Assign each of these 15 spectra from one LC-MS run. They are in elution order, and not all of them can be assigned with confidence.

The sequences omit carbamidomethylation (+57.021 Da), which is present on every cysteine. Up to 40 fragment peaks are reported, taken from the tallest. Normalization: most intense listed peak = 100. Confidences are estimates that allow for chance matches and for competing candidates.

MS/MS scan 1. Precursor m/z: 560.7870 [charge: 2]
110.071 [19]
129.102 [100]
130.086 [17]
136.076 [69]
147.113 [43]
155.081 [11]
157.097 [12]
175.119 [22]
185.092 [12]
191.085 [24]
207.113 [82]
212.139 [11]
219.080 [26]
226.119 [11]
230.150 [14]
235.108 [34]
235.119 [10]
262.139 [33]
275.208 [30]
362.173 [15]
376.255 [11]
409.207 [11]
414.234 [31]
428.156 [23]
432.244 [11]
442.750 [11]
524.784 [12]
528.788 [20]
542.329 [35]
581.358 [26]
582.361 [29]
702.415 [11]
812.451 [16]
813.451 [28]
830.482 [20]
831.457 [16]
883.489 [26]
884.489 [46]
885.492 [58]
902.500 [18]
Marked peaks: y1 +K (147.113) | y6 (702.415) | y7 +E (831.457) | y8 +A (902.500) | b2 +M(ox)A (219.080) | y1-H2O (129.102) | y1-NH3 (130.086) | y7-H2O (813.451) | y8-H2O (884.489) | y8-H2O 2+ (442.750) | b2-CH4SO (155.081) | b3-CH4SO (226.119) | a2 (191.085) | p-CH4SO 2+ (528.788)
Peptide call: M(ox)AAEAQ(deam)KQVK, probability 0.45; or M(ox)AAEAQKQ(deam)VK, probability 0.35; or something unlisted, probability 0.20
The fragments leave the site open.

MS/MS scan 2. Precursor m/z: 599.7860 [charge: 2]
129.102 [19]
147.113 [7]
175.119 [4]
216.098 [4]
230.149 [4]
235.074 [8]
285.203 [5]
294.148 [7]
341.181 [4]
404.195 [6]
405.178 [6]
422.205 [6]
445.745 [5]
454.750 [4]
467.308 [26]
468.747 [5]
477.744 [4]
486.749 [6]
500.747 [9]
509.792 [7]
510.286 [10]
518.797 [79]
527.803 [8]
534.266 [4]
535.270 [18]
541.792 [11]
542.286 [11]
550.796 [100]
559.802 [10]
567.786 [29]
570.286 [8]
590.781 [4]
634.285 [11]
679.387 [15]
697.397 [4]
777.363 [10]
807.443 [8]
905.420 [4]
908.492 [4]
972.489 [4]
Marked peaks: y1 +K (147.113) | y2 +M(ox) (294.148) | y3 +Q (422.205) | y5 +PD (634.285) | b2 +KR (285.203) | b6 (777.363) | b7 +Q (905.420) | y1-H2O (129.102) | y2-CH4SO (230.149) | y3-H2O (404.195) | y3-NH3 (405.178) | y5-CH4SO (570.286) | y8-H3PO4 (972.489) | y8-H3PO4 2+ (486.749) | b4-H3PO4 (467.308) | b6-H3PO4 (679.387) | b7-H3PO4 (807.443) | b8-H3PO4 2+ (477.744) | p-H3PO4 2+ (550.796) | p-CH4SO 2+ (567.786) | p-H2O 2+ (590.781)
Peptide call: KRLS(ph)PDQM(ox)K, probability 0.95

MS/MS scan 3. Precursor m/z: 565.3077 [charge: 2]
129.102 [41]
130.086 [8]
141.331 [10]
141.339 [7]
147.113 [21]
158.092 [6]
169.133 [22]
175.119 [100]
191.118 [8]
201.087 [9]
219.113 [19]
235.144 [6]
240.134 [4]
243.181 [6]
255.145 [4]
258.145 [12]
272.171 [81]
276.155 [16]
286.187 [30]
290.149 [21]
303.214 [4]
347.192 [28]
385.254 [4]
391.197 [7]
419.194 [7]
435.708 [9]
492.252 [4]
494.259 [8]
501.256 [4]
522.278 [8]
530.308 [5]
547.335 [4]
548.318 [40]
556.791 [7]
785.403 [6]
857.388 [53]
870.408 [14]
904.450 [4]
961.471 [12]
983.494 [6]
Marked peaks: no ion series assigned
Peptide call: unknown

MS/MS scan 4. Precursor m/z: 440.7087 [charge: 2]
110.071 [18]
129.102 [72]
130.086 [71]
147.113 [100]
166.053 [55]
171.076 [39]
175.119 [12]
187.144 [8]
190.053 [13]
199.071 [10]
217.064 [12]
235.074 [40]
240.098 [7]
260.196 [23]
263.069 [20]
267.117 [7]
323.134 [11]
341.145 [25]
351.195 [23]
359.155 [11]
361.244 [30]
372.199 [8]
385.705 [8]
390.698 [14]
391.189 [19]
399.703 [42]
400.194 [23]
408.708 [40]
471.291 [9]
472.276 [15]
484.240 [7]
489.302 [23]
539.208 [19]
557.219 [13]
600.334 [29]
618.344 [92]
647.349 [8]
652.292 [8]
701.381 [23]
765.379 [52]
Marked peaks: y1 +K (147.113) | y2 +I (260.196) | y3 +T (361.244) | y4 +Q (489.302) | y5 +E (618.344) | y6 +M(ox) (765.379) | b2 +N(deam)M(ox) (263.069) | y1-H2O (129.102) | y1-NH3 (130.086) | y4-H2O (471.291) | y4-NH3 (472.276) | y5-H2O (600.334) | y6-CH4SO (701.381) | b2-CH4SO (199.071) | b5-CH4SO (557.219) | a2 (235.074) | p-CH4SO 2+ (408.708) | internal-EQT-H2O (341.145) | internal-EQT (359.155)
Peptide call: N(deam)M(ox)EQTIK, probability 0.99

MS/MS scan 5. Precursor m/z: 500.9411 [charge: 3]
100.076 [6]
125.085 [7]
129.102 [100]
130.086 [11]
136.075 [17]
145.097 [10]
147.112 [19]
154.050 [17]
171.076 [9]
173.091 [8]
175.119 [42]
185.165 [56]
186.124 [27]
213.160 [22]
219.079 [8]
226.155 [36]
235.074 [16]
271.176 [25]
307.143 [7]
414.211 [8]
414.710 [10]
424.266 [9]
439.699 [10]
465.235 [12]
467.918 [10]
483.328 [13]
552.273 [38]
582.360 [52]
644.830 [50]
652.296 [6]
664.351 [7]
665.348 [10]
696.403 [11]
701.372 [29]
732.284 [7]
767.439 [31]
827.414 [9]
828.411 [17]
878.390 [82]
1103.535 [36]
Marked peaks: y1 +K (147.112) | y5 (652.296) | y7 +PE (878.390) | y7 2+ (439.699) | y9 +PK (1103.535) | y9 2+ (552.273) | y11 2+ +GK (644.830) | y12 2+ +L (701.372) | y12 3+ (467.918) | b2 +VL (213.160) | y1-H2O (129.102) | y1-NH3 (130.086) | a2 (185.165) | internal-PEEM(diox)NV (732.284)
Peptide call: VLGKPKPEEM(diox)NVK, probability 0.85; or something unlisted, probability 0.15

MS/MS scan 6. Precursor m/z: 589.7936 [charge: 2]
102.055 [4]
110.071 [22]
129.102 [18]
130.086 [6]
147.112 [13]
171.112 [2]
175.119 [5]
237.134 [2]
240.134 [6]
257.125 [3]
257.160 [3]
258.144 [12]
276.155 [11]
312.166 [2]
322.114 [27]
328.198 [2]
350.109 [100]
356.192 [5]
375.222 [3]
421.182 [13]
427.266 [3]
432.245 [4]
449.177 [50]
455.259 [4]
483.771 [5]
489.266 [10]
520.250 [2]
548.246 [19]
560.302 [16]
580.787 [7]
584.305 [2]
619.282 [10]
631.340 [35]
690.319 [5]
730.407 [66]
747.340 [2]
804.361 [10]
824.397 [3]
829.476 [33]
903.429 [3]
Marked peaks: y1 +K (147.112) | y2 +E (276.155) | y3 +V (375.222) | y4 +G (432.245) | y5 +G (489.266) | y6 +A (560.302) | y7 +A (631.340) | y8 +V (730.407) | y9 +V (829.476) | y10 2+ +H (483.771) | b3 +DN(-nh3)H (350.109) | b4 +V (449.177) | b5 +V (548.246) | b6 +A (619.282) | b7 +A (690.319) | b8 +G (747.340) | b9 +G (804.361) | b10 +V (903.429) | y1-H2O (129.102) | y1-NH3 (130.086) | y2-H2O (258.144) | a3 (322.114) | a4 (421.182) | a5 (520.250) | p-H2O 2+ (580.787) | internal-VA (171.112) | internal-HV (237.134) | internal-AAGG (257.125) | imm(E) (102.055) | imm(H) (110.071)
Peptide call: DN(-nh3)HVVAAGGVEK, probability 0.75; or something unlisted, probability 0.25

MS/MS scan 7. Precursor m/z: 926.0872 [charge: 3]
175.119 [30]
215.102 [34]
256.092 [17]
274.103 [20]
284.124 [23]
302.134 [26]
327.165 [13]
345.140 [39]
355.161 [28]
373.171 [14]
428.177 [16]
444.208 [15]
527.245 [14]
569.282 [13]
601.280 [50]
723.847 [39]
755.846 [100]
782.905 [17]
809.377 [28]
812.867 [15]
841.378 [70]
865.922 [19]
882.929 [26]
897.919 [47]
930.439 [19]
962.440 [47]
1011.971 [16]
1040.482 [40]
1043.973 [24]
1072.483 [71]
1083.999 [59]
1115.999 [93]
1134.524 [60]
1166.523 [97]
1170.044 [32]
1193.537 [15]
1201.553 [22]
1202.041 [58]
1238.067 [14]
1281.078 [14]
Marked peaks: y1 +R (175.119) | y9 (1201.553) | y9 2+ (601.280) | y12 2+ +PPD (755.846) | y13 2+ +N (812.867) | y14 2+ +G (841.378) | y15 2+ +I (897.919) | y16 2+ +E (962.440) | y17 2+ +Y (1043.973) | y18 2+ +G (1072.483) | y19 2+ +S (1115.999) | y20 2+ +T (1166.523) | y21 2+ +A (1202.041) | y23 2+ +SA (1281.078) | b2 +VD (215.102) | b3 +S (302.134) | b4 +A (373.171) | b5 +A (444.208) | y9-CH4SO 2+ (569.282) | y12-CH4SO 2+ (723.847) | y14-CH4SO 2+ (809.377) | y15-CH4SO 2+ (865.922) | y16-CH4SO 2+ (930.439) | y17-CH4SO 2+ (1011.971) | y18-CH4SO 2+ (1040.482) | y19-CH4SO 2+ (1083.999) | y20-CH4SO 2+ (1134.524) | y21-CH4SO 2+ (1170.044) | y21-NH3 2+ (1193.537) | b3-H2O (284.124) | b4-H2O (355.161) | b6-H2O (527.245) | internal-DSA-H2O (256.092) | internal-DSA (274.103) | internal-DSAA (345.140)
Peptide call: VDSAATSGYEIGNPPDYRGQSCM(ox)KR at M+1, probability 0.98

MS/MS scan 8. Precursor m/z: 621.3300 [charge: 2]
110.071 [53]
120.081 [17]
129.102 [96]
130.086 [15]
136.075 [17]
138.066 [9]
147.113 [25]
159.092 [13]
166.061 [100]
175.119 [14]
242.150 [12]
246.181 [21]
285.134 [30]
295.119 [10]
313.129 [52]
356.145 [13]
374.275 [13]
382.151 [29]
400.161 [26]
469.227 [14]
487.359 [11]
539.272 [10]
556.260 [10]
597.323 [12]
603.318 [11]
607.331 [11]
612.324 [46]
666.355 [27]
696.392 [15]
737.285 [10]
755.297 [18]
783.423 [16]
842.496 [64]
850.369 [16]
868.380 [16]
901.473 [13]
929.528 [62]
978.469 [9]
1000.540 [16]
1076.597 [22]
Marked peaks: y1 +K (147.113) | y2 +V (246.181) | y3 +K (374.275) | y4 +L (487.359) | y7 +PEE (842.496) | y8 +S (929.528) | y9 +F (1076.597) | b1 +(fo)-H (166.061) | b2 +F (313.129) | b3 +S (400.161) | b6 +PEE (755.297) | b7 +L (868.380) | y1-H2O (129.102) | y1-NH3 (130.086) | b2-H2O (295.119) | b3-H2O (382.151) | b6-H2O (737.285) | b7-H2O (850.369) | b8-H2O (978.469) | b9-H2O 2+ (539.272) | a1 (138.066) | a2 (285.134) | p-H2O 2+ (612.324) | internal-PEE (356.145) | internal-PEEL (469.227) | internal-PEELK (597.323) | internal-PEELKV (696.392) | imm(H) (110.071) | imm(F) (120.081)
Peptide call: (fo)-HFSPEELKVK, probability 0.90

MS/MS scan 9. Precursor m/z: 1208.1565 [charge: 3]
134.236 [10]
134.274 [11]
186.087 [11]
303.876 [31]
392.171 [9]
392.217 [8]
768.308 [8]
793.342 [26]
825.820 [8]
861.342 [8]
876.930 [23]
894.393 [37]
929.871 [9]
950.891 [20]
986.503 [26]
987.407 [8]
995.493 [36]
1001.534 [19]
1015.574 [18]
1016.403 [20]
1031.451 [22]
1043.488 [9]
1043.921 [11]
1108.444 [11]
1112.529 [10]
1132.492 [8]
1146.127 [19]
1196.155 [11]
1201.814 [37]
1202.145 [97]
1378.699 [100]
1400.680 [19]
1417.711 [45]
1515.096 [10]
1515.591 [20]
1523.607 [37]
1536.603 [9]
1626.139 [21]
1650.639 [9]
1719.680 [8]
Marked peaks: y3 +GCR (392.171) | y7 (793.342) | y8 +T (894.393) | y9 +H (1031.451) | y10 +T (1132.492) | y13 2+ +ECN (768.308) | y14 +D (1650.639) | y14 2+ (825.820) | y15 2+ +A (861.342) | y16 2+ +H (929.871) | y26 2+ (1523.607) | y29 3+ +WGF (1146.127) | b2 +GQ (186.087) | b16 2+ (950.891) | b18 2+ +AD (1043.921) | b19 2+ +E (1108.444) | y26-NH3 2+ (1515.096) | p-H2O 3+ (1201.814) | p-NH3 3+ (1202.145) | y26-NH3 2+ isotope (1515.591)
Peptide call: GQWGFPSCRPCVCNGHADECNTHTGACLGCR at M+1, probability 0.90

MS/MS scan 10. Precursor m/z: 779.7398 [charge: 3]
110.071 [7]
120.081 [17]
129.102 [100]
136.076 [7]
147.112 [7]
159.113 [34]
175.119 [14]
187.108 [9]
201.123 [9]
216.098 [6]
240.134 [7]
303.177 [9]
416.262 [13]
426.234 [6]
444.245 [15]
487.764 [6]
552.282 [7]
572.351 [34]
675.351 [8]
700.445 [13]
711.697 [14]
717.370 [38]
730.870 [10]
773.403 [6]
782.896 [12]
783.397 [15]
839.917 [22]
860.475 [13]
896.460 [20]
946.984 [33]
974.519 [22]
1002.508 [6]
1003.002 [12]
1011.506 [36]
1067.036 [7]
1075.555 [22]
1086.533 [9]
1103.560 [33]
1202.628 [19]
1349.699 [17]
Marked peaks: y1 +R (175.119) | y2 +Q (303.177) | y3 +I (416.262) | y5 +GV (572.351) | y6 +K (700.445) | y7 +C (860.475) | y8 +N (974.519) | y8 2+ (487.764) | y9 +E (1103.560) | y9 2+ (552.282) | y10 +V (1202.628) | y11 +F (1349.699) | y11 2+ (675.351) | y13 2+ +SQ (782.896) | y14 2+ +N (839.917) | y15 2+ +L (896.460) | y16 2+ +T (946.984) | y17 2+ +E (1011.506) | y18 2+ +K (1075.555) | y18 3+ (717.370) | b2 +SV (187.108) | b4 +KE (444.245) | y9-NH3 (1086.533) | y12-NH3 2+ (730.870) | y17-H2O 2+ (1002.508) | y18-NH3 2+ (1067.036) | b4-H2O (426.234) | a2 (159.113) | p-H2O 3+ (773.403) | internal-SQ (216.098) | imm(F) (120.081) | y13 2+ isotope (783.397) | y17-H2O 2+ isotope (1003.002)
Peptide call: SVKETLNSQFVENCKGVIQR at M+1, probability 0.99

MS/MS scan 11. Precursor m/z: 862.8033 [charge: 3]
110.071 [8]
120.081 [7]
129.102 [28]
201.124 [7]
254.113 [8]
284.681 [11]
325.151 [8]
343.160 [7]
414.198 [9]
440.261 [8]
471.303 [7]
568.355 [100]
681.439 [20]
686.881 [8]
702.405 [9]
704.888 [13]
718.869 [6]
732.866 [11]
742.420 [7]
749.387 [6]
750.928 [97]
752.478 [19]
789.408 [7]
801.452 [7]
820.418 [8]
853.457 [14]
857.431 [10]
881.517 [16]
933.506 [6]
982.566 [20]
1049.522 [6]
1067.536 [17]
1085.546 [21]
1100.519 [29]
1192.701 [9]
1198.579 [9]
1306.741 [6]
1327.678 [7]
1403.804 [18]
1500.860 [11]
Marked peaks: y4 (471.303) | y5 +P (568.355) | y5 2+ (284.681) | y6 +L (681.439) | y7 +A (752.478) | y8 +E (881.517) | y9 +T (982.566) | y11 +PL (1192.701) | y13 +GG (1306.741) | y14 +P (1403.804) | y14 2+ (702.405) | y15 +P (1500.860) | y15 2+ (750.928) | y16 2+ +T (801.452) | b9 (1085.546) | y1-H2O (129.102) | y15-NH3 2+ (742.420) | b9-H2O (1067.536) | a2 (201.124)
Peptide call: EVKQLQEETPPGGPLTEALPPARK at M+1, probability 0.90

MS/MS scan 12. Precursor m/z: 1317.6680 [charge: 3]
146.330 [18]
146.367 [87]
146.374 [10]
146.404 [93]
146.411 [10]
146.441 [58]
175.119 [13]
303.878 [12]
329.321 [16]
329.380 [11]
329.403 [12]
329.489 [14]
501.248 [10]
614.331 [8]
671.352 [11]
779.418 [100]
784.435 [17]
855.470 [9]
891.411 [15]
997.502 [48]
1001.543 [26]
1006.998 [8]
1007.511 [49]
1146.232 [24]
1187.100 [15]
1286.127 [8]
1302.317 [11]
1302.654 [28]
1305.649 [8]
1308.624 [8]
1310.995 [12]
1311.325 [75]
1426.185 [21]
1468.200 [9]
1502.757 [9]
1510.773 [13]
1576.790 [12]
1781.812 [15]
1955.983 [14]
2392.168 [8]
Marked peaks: y1 +R (175.119) | y16 2+ (779.418) | y20 2+ (997.502) | y23 2+ +HLE (1187.100) | y29 2+ (1510.773) | b15 (1576.790) | b18 +HLE (1955.983) | b22 (2392.168) | p-H2O 3+ (1310.995) | p-NH3 3+ (1311.325)
Peptide call: VTALEQASEPPRPAEHLEPSHDAGREEAATTALAGLAR at M+2, probability 0.60; or something unlisted, probability 0.40

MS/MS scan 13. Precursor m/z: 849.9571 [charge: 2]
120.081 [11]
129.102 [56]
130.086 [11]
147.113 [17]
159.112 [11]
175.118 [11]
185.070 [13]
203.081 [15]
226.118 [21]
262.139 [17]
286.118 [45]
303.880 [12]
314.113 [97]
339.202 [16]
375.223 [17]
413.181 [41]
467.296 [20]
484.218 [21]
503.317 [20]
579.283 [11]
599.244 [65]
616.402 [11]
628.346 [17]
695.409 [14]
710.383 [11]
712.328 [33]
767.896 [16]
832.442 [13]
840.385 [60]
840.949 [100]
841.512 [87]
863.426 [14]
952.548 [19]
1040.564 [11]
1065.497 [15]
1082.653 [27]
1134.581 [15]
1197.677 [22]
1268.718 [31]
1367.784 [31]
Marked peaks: y1 +K (147.113) | y2 +D (262.139) | y3 +I (375.223) | y4 +K (503.317) | y5 +L (616.402) | y7 +PQ (841.512) | y9 +LQ (1082.653) | y10 +D (1197.677) | y11 +A (1268.718) | y12 +V (1367.784) | y1-H2O (129.102) | y1-NH3 (130.086) | y8-NH3 (952.548) | b2-H2O (314.113) | b3-H2O (413.181) | b4-H2O (484.218) | b5-H2O (599.244) | b6-H2O (712.328) | b7-H2O (840.385) | b9-H2O (1065.497) | b12-H2O 2+ (710.383) | b13-H2O 2+ (767.896) | p-H2O 2+ (840.949) | internal-QP (226.118) | internal-LQP (339.202) | internal-PQLK (467.296) | internal-PQLKID (695.409)
Peptide call: EW(ox)VADLQPQLKIDK, probability 0.70; or something unlisted, probability 0.30

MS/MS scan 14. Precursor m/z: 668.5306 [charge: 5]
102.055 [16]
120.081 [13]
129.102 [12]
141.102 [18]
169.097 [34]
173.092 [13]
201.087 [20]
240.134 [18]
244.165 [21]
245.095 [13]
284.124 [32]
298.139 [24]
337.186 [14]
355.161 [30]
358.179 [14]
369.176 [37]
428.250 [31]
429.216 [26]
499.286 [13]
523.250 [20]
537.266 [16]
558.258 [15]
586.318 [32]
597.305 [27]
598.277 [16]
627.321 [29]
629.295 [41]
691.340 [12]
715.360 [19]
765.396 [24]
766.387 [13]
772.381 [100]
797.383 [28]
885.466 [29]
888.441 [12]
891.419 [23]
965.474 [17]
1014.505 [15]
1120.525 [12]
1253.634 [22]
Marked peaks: y2 +PK (244.165) | y4 +PS (428.250) | y5 +A (499.286) | y6 +S (586.318) | y7 +E (715.360) | y8 +G (772.381) | y9 +L (885.466) | y10 +E (1014.505) | y13 +PAA (1253.634) | y13 2+ (627.321) | y19 2+ (888.441) | b2 +AE (201.087) | b3 +P (298.139) | b5 +M(ox)L (558.258) | b6 +A (629.295) | b8 +PA (797.383) | b10 +PA (965.474) | y1-H2O (129.102) | a2 (173.092) | internal-AP-CO (141.102) | internal-AP (169.097) | internal-APA (240.134) | internal-PM(ox) (245.095) | internal-PGE (284.124) | internal-APAP (337.186) | internal-APGE (355.161) | internal-PM(ox)L (358.179) | internal-APAE (369.176) | internal-PM(ox)LA (429.216) | internal-PGEAPA (523.250) | internal-PAPAEA (537.266) | internal-PM(ox)LAPA (597.305) | imm(E) (102.055)
Peptide call: AEPM(ox)LAPAPAPAEATGAPGEAPAPAAELGESAPSPK at M+1, probability 0.85; or something unlisted, probability 0.15

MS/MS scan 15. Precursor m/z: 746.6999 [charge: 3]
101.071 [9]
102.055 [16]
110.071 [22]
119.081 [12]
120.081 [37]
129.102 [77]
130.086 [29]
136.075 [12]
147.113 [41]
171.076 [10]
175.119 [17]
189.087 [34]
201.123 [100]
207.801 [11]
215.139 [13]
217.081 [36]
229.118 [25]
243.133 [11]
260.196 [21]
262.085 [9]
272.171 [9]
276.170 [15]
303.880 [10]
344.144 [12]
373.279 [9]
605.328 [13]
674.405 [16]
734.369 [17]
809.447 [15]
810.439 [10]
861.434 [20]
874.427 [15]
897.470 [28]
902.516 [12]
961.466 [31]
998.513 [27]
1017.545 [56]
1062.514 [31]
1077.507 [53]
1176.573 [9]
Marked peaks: y1 +K (147.113) | y2 +I (260.196) | y3 +I (373.279) | y7 (874.427) | y8 +S (961.466) | y9 +T (1062.514) | b2 +SE (217.081) | b5 +FKL (605.328) | b6 +E (734.369) | b9 +LDD (1077.507) | b10 +V (1176.573) | y1-H2O (129.102) | y1-NH3 (130.086) | y7-CH4SO (810.439) | y8-CH4SO (897.470) | y9-CH4SO (998.513) | a2 (189.087) | internal-LDD (344.144) | imm(Q) (101.071) | imm(E) (102.055) | imm(F) (120.081)
Peptide call: SEFKLELDDVTSN(-nh3)M(ox)EQIIK, probability 0.50; or SEFKLELDDVTSNM(ox)EQ(-nh3)IIK, probability 0.25; or something unlisted, probability 0.25
The fragments leave the site open.

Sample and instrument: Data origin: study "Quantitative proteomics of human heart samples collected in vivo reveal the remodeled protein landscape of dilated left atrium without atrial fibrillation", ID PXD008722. The sample was taken from Homo sapiens. Sample conditions: material: right atrium biopsy; clinical group: mitral valve regurgitation; fraction: 9. Proteins were subjected to digestion with trypsin. Tandem mass spectra were obtained on Q Exactive by means of HCD fragmentation.